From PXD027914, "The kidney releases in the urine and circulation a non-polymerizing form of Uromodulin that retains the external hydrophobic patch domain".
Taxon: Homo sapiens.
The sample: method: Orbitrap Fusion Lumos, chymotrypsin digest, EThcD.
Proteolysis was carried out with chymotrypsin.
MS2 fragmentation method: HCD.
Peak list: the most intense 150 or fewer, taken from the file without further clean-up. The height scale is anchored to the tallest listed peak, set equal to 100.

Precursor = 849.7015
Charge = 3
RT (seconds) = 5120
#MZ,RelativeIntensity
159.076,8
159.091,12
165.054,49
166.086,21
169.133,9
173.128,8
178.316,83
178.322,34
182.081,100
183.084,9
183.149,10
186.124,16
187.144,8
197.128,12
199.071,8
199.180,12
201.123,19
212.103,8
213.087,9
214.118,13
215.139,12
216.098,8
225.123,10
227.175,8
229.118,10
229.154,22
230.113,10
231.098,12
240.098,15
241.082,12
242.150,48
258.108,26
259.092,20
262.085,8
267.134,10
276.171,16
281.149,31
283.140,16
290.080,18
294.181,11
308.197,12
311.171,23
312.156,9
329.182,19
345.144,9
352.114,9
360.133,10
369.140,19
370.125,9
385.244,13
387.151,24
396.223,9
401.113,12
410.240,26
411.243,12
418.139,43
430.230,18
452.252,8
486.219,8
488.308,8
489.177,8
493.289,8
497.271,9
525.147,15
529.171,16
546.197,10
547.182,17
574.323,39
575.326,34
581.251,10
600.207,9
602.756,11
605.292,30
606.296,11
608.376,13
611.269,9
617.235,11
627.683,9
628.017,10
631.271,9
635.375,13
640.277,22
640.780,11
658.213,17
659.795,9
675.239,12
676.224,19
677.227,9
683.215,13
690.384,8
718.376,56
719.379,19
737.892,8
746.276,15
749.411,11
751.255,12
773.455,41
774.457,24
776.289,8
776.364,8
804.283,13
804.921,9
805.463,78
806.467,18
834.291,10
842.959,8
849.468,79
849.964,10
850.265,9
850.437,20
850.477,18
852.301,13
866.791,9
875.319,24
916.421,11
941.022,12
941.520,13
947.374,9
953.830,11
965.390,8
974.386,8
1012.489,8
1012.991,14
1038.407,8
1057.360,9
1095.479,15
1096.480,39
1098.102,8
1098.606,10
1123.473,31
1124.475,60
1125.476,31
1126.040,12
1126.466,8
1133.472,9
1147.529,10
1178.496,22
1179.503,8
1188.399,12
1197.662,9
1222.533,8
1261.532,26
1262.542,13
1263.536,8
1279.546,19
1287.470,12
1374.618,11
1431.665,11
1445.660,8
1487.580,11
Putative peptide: IQSVSC(+57.02)TGTEDTLAQC(+57.02)EQEEVY
Assignment confidence: very likely
Molecular formula: C103H163N27O44S2
Calculated mass: 2546.0789 Da
Cleavages seen: 7 of 21
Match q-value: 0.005
From protein: CD5 antigen-like (CD5L, O43866)
Taxon: Homo sapiens
Precursor neutral mass: 2546.083 Da
Residues whose order the peaks leave open: I1-Q2, V4-T7, G8-D11, L13-E20
Annotation:
182.081,y1+
183.084,y1+ 13C
225.123,b2-NH3+
242.150,b2+
281.149,y2+
311.171,b3-H2O+
312.156,b3-NH3+
329.182,b3+
410.240,b4-H2O+
411.243,b4-H2O+ 13C
497.271,b5-H2O+
776.364,b7+
916.421,b9-H2O+
1178.496,b11+
1179.503,b11+ 13C
1261.532,b12-H2O+
1262.542,b12-H2O+ 13C
1263.536,b12-H2O+ 13C2
1279.546,b12+
1374.618,b13-H2O+
1445.660,b14-H2O+